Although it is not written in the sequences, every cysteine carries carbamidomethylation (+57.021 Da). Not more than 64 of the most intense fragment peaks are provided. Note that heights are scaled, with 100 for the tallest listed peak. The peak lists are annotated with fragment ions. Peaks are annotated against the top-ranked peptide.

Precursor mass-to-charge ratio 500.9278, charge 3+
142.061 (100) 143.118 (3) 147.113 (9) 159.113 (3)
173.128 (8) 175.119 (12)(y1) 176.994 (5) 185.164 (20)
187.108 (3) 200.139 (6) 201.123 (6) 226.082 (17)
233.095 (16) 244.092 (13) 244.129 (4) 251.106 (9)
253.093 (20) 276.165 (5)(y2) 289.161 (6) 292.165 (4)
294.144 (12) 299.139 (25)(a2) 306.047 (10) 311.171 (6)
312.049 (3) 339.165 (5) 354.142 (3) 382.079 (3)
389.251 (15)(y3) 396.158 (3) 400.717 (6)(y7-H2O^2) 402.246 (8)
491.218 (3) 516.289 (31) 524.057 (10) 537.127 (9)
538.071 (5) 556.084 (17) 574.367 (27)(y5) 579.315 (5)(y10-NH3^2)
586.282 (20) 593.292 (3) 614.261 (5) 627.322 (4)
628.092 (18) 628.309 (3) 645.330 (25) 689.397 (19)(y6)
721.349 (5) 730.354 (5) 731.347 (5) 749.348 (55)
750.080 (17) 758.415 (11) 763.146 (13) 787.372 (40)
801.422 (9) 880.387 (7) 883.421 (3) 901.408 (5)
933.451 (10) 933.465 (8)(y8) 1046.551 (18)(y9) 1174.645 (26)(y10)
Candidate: YYKIDEN[Deamidated]GKITR
Confidence: 99%
Next best: none
Chemical formula: C67H105N17O22 | Bond coverage: 8 of 11 | Protein: Ubiquitin-like protein 1-ribosomal protein eS31 fusion protein (rps-27A, P37165) | Protein's organism: Caenorhabditis elegans | Measured neutral mass: 1499.762 Da | Residues the ladder does not order: D5-E6, G8-K9

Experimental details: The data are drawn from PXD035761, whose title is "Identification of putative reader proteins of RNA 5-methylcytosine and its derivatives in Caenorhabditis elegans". The sample comes from Caenorhabditis elegans. The sample: material: whole worm lysate, RNA bait pulldown; time: gravid adult; medium: NGM plates with E. coli HB101. Protein digestion was performed with trypsin. Instrument of acquisition: Q Exactive. These are deconvoluted peaks, so an ion of higher charge, the precursor included, can appear at its 1+ m/z.